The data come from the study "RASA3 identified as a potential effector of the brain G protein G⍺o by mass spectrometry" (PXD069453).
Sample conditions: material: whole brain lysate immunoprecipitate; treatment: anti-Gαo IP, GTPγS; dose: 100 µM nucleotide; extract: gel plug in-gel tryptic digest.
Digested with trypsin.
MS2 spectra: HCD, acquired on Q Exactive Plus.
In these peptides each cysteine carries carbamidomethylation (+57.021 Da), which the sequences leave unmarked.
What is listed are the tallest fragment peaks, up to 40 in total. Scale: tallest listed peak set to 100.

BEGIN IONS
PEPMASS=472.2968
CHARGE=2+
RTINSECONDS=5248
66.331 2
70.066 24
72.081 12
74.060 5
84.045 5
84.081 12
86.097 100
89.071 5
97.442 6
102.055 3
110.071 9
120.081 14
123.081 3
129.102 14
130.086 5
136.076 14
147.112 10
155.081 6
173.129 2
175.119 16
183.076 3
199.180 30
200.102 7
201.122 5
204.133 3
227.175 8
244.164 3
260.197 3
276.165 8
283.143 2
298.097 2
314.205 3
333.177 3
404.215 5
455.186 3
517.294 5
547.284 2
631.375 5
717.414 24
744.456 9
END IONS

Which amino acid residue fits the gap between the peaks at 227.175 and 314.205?
Peak-to-peak difference 87.030; matches serine (S), residue mass 87.032.

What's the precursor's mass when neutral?
It is 942.579 Da, since (m/z − 1.00728) × 2 gives that value.

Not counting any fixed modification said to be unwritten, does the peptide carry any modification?
The answer is no.

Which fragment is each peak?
[(84.045, "Imm-E-H2O"), (84.081, "Imm-K-NH3"), (86.097, "Imm-L/I"), (102.055, "Imm-E"), (129.102, "y1-H2O"), (130.086, "y1-NH3"), (147.112, "y1"), (173.129, "internal IS-CO"), (199.180, "a2"), (201.122, "internal IS"), (204.133, "y2"), (227.175, "b2"), (314.205, "b3"), (333.177, "y3"), (404.215, "y4"), (517.294, "y5"), (717.414, "y7")]

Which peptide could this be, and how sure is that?
IISIIAEGK - firm, 99%